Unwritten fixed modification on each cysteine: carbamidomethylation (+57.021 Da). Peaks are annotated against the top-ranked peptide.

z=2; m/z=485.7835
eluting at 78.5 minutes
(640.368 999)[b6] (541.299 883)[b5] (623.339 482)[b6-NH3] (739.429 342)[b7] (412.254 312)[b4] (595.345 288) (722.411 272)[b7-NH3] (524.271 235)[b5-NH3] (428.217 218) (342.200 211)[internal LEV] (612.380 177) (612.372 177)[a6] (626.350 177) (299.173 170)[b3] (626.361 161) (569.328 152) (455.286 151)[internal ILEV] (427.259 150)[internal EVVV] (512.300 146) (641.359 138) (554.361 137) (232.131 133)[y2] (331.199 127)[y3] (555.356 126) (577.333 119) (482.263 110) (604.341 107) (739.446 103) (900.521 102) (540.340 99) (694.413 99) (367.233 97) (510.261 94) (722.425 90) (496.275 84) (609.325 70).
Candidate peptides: {"ANILEVVVN": 0.98}
Modified residues: none | Formula: C43H75N11O14 | Explained intensity: 62% | Bond coverage: 5 of 8 | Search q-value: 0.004 | Observed mass: 969.552 Da | Cleavage: one end was not made by the enzyme

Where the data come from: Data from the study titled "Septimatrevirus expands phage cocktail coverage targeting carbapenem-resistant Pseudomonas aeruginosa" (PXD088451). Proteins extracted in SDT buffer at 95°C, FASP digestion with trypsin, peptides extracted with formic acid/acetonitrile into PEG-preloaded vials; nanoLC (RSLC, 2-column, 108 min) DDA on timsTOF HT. The digestion used trypsin. Measured on timsTOF HT.